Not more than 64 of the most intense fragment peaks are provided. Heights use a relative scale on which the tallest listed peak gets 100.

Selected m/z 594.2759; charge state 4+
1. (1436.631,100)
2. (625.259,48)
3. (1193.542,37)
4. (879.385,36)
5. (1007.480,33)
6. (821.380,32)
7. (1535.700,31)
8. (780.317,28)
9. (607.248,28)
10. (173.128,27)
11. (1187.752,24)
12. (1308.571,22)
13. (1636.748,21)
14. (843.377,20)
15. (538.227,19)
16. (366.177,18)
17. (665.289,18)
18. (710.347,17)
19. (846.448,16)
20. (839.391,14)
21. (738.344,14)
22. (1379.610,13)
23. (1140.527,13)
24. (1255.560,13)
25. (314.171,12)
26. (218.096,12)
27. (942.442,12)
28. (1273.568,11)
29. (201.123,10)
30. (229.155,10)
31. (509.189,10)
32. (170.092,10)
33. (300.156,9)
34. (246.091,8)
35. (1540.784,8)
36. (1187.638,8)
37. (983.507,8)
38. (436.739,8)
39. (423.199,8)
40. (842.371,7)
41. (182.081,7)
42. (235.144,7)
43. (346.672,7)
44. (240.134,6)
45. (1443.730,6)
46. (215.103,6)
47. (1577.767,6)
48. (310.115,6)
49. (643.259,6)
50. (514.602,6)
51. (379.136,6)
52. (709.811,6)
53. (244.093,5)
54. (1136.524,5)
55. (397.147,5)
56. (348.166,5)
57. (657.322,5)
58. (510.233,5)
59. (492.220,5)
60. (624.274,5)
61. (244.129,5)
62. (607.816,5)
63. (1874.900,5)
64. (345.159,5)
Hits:
1. DLHGDSITVGADGEKVDRPDDY (confidence 99%)
Chemical formula: C99H152N28O40
Mass error: +1.0 ppm
Matched intensity: 65%
Bond coverage: 17 of 21
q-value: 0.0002
Neutral mass: 2373.074 Da
Specificity: one end was not made by the enzyme
Identified fragments: 182.081: y1 | 201.123: a2 | 215.103: internal VD | 244.093: internal GAD | 310.115: internal HGD | 348.166: b3-H2O | 366.177: b3 | 397.147: internal HGDS | 423.199: b4 | 509.189: y4 | 510.233: a5 | 538.227: b5 | 607.248: b6-H2O | 625.259: b6 | 665.289: y5 | 709.811: y13-H2O(2+) | 710.347: a7 | 738.344: b7 | 780.317: y6 | 821.380: b8-H2O | 839.391: b8 | 879.385: y7 | 1007.480: y8 | 1136.524: y9 | 1193.542: y10 | 1308.571: y11 | 1379.610: y12 | 1436.631: y13 | 1535.700: y14 | 1636.748: y15

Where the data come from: The sample was prepared from Caenorhabditis elegans. Experimental condition: strain: syp-4::ha(ie29); gfp::cosa-1(meIs8); genotype: HA-tagged SYP-4, GFP-tagged COSA-1; material: meiotic nuclei from germline; time: young adult (48 hours after L1); medium: peptone-enriched nematode growth medium with E. coli OP50; treatment: bait: anti-HA antibody (SYP-4::HA); extract: anti-HA immunoprecipitation, in-gel digestion. Digestion of the proteins employed chymotrypsin.